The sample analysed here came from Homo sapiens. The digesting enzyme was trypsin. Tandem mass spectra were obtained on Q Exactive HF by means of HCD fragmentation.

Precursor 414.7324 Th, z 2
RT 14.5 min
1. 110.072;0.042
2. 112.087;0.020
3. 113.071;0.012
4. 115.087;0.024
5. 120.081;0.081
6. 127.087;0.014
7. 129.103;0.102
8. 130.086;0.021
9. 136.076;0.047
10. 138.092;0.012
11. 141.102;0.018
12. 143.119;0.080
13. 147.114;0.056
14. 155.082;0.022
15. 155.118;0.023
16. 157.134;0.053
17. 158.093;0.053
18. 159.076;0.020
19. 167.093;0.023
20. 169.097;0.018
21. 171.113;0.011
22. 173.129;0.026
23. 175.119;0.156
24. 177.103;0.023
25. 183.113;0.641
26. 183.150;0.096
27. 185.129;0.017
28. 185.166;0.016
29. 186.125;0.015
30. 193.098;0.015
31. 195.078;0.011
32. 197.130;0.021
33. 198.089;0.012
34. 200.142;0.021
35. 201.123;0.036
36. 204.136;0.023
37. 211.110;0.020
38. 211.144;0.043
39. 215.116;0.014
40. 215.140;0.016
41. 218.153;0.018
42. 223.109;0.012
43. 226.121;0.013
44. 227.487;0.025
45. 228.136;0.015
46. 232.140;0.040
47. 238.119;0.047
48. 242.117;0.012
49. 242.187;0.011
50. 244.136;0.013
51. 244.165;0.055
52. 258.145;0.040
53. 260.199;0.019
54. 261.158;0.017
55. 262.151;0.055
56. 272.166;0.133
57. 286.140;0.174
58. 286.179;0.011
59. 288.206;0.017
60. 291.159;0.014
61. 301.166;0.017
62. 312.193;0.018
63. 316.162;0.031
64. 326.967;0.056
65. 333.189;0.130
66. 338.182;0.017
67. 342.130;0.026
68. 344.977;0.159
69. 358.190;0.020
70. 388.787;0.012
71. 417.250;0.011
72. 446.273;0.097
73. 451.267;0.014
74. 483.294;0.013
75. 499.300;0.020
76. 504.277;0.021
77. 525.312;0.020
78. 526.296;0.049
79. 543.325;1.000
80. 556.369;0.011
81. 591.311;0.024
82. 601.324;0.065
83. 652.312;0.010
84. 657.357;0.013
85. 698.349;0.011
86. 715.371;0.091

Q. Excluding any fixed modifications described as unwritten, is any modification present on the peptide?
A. Yes, record carbamidomethylation on D2.

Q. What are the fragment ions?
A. {"imm(R-NH3)": 112.087, "y1-NH3+": 158.093, "internal TG": 159.076, "y1+": 175.119, "internal PI-CO": 183.150, "internal IT-H2O": 197.130, "internal PI": 211.144, "y2-NH3+": 215.116, "internal IT": 215.140, "y2+": 232.140, "a2+": 258.145, "y5++": 272.166, "b2+": 286.140, "internal PIT": 312.193, "y3-NH3+": 316.162, "y3+": 333.189, "y6++": 358.190, "y4+": 446.273, "y5-H2O+": 525.312, "y5-NH3+": 526.296, "y5+": 543.325, "y6-NH3+": 698.349, "y6+": 715.371}

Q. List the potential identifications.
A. LD[Carbamidomethyl]PITGR
Posterior probability: 90%
Not ruled out: none

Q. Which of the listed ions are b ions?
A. b2.

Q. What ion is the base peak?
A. m/z 543.325 is labelled y5+, which refers to the last 5 residues (PITGR), charge 1+.

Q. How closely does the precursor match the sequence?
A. Theoretical m/z = 414.7323, thus error = +0.2 ppm.

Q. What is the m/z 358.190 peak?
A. m/z 358.190 is labelled y6++, which refers to the last 6 residues (DPITGR), charge 2+.